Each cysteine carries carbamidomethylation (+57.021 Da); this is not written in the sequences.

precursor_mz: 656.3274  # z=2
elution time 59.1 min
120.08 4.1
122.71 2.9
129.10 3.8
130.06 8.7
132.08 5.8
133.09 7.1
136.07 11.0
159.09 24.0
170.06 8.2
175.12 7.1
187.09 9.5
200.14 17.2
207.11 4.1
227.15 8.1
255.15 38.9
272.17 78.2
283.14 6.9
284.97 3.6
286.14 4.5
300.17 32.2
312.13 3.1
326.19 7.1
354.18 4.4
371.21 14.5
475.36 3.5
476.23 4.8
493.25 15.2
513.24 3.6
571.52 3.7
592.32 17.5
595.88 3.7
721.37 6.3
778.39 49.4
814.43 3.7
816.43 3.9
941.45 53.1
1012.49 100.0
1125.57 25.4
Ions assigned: 175.12 -> y(1) +R, 493.25 -> y(4) +FNG, 592.32 -> y(5) +V, 721.37 -> y(6) +E, 778.39 -> y(7) +G, 941.45 -> y(8) +Y, 1012.49 -> y(9) +A, 1125.57 -> y(10) +L, 300.17 -> b(2) +WL, 371.21 -> b(3) +A, 476.23 -> y(4)-NH3, 272.17 -> a(2), 286.14 -> internal GEV, 120.08 -> Imm-F, 136.07 -> Imm-Y, 159.09 -> Imm-W
First choice: WLAYGEVFNGR - 0.99
Modifications: none | Formula: C62H86N16O16 | Share of listed intensity explained: 73% | Backbone bonds with an ion: 8 of 10 | Observed mass: 1310.640 Da | Order not shown by the fragments: F8-G10

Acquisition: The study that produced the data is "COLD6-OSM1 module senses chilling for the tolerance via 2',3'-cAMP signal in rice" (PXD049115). The biological source of the sample is Oryza sativa. The study looks for proteins that interact with the rice chilling sensor COLD6. Chilling-treated seedlings of a transgenic line expressing COLD6ind-GFP were used for anti-GFP co-immunoprecipitation followed by mass spectrometry, in two independent experiments. Conditions of this sample: material: seedling; genotype: COLD6ind-GFP transgenic; treatment: chilling 4 °C; time: 1 h chilling, three-leaf stage; extract: anti-GFP co-immunoprecipitation. For digestion, trypsin was used. Peptides were fragmented with HCD and the spectra were recorded on Orbitrap Fusion Lumos.